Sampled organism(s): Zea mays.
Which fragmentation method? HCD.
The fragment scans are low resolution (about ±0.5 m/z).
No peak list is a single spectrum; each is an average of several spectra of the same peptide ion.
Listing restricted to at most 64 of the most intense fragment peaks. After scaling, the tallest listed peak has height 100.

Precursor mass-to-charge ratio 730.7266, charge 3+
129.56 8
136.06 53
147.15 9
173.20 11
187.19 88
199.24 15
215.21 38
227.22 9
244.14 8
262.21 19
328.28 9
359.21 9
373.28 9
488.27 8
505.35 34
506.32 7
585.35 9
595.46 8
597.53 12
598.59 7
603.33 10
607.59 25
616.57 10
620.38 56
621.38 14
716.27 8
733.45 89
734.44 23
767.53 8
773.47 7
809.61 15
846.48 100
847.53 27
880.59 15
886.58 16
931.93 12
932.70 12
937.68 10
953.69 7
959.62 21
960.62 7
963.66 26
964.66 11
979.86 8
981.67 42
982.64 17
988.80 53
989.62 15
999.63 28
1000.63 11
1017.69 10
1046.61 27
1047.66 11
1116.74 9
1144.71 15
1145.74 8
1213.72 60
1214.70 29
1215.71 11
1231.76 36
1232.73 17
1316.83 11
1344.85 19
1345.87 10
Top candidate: TLIIRPDATYSILIDNEDK [99%]
Modifications: none
Elemental formula: C97H160N24O33
Explained peaks:
136.06: immonium Y
147.15: y1
187.19: a2
215.21: b2
262.21: y2
328.28: b3
373.28: y3-H2O
488.27: y4-NH3
505.35: y4
506.32: y4 13C
597.53: b5
603.33: y5-NH3
607.59: b11-H2O²⁺
616.57: b11²⁺
620.38: y5
621.38: y5 13C
716.27: y6-NH3
733.45: y6
734.44: y6 13C
809.61: b7
846.48: y7
847.53: y7 13C
880.59: b8
931.93: y16²⁺
953.69: a9
959.62: y8
960.62: y8 13C
963.66: b9-H2O
964.66: b9-H2O 13C
981.67: b9
982.64: b9 13C
988.80: y17²⁺
1046.61: y9
1047.66: y9 13C
1144.71: b10
1145.74: b10 13C
1213.72: b11-H2O
1214.70: b11-H2O 13C
1231.76: b11
1232.73: b11 13C
1344.85: b12
1345.87: b12 13C